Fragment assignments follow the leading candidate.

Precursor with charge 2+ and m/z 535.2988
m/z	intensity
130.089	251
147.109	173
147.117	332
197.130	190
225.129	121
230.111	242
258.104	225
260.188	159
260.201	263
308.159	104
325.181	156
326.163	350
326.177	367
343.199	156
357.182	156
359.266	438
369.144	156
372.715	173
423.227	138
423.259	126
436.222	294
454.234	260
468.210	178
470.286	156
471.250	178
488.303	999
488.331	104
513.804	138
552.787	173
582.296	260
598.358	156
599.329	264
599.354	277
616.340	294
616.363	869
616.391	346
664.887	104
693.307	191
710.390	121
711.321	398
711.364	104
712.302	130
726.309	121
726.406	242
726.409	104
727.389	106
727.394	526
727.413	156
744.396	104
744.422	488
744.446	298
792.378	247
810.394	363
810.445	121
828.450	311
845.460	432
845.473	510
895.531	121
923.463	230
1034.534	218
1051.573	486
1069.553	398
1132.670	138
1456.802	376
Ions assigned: 260.201 -> y2+ +LK, 359.266 -> y3+ +V, 488.303 -> y4+ +E, 616.363 -> y5+ +Q, 744.422 -> y6+ +Q, 372.715 -> y6++, 845.473 -> y7+ +T, 326.177 -> b3+ +(pyro)-QLT, 454.234 -> b4+ +Q, 582.296 -> b5+ +Q, 711.321 -> b6+ +E, 810.394 -> b7+ +V, 598.358 -> y5-H2O+, 599.329 -> y5-NH3+, 726.409 -> y6-H2O+, 727.394 -> y6-NH3+, 828.450 -> y7-NH3+, 308.159 -> b3-H2O+, 436.222 -> b4-H2O+, 693.307 -> b6-H2O+, 792.378 -> b7-H2O+, 197.130 -> a2+, 230.111 -> int(TQ), 343.199 -> int(LTQ)
Suggested sequence: (pyro)-QLTQQEVLK
Confidence: confident
Molecular formula: C47H80N12O16
Precursor error: +1.4 ppm
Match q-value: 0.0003
Protein match: Acid sphingomyelinase phosphodiesterase 3a (D915_005499, A0A4E0RSZ7)
Taxon: Fasciola hepatica
Observed mass: 1068.583 Da
Order not shown by the fragments: Q1-L2, L8-K9

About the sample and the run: The sample material stems from Fasciola hepatica. The digestion used trypsin.